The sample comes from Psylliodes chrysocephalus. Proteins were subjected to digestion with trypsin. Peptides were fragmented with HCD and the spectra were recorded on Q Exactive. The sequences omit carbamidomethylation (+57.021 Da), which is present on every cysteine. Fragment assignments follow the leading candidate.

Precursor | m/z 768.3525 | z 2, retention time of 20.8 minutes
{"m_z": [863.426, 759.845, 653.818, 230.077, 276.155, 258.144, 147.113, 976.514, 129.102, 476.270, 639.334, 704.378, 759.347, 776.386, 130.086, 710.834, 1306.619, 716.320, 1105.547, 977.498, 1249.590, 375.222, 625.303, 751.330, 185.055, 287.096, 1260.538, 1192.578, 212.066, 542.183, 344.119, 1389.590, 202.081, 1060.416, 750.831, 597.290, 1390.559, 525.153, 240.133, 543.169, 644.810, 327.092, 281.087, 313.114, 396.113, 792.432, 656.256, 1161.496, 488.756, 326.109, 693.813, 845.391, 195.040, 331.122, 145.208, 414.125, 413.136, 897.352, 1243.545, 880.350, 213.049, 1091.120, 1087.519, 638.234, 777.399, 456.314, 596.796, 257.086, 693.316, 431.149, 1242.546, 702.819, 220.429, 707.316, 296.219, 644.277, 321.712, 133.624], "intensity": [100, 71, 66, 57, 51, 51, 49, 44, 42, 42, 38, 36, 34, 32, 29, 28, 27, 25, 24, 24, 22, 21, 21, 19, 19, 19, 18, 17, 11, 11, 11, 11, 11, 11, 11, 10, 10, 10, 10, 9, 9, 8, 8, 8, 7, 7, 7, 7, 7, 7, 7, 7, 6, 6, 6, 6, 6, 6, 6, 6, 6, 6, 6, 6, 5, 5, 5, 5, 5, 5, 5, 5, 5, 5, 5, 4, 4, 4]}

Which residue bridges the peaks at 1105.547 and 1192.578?
The residue mass of serine (S) is 87.032, which matches the gap of 87.031.

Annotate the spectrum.
147.11 is y1, 276.16 is y2, 375.22 is y3, 476.27 is y4, 639.33 is y5, 776.39 is y6, 863.43 is y7, 976.51 is y8, 488.76 is y8²⁺, 1105.55 is y9, 1192.58 is y10, 596.80 is y10²⁺, 1249.59 is y11, 625.30 is y11²⁺, 1306.62 is y12, 653.82 is y12²⁺, 710.83 is y13²⁺, 230.08 is b2, 287.10 is b3, 344.12 is b4, 431.15 is b5, 897.35 is b9, 1060.42 is b10, 1161.50 is b11, 1260.54 is b12, 1389.59 is b13, 129.10 is y1-H2O, 130.09 is y1-NH3, 258.14 is y2-H2O, 1087.52 is y9-H2O, 644.81 is y12-H2O²⁺, 212.07 is b2-H2O, 213.05 is b2-NH3, 326.11 is b4-H2O, 327.09 is b4-NH3, 413.14 is b5-H2O, 414.13 is b5-NH3, 542.18 is b6-H2O, 543.17 is b6-NH3, 656.26 is b7-NH3, 880.35 is b9-NH3, 1242.55 is b12-H2O, 1243.55 is b12-NH3, 202.08 is a2, 759.35 is precursor-H2O²⁺, 759.85 is precursor-NH3²⁺, 331.12 is int(GGSE)

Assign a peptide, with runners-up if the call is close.
DNGGSEISHYTVEK 99%

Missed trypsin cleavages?
Missed sites: 0.

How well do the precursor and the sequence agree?
The calculated m/z equals 768.3523; accordingly, the error equals +0.3 ppm.

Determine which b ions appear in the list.
b2, b3, b4, b5, b9, b10, b11, b12 and b13.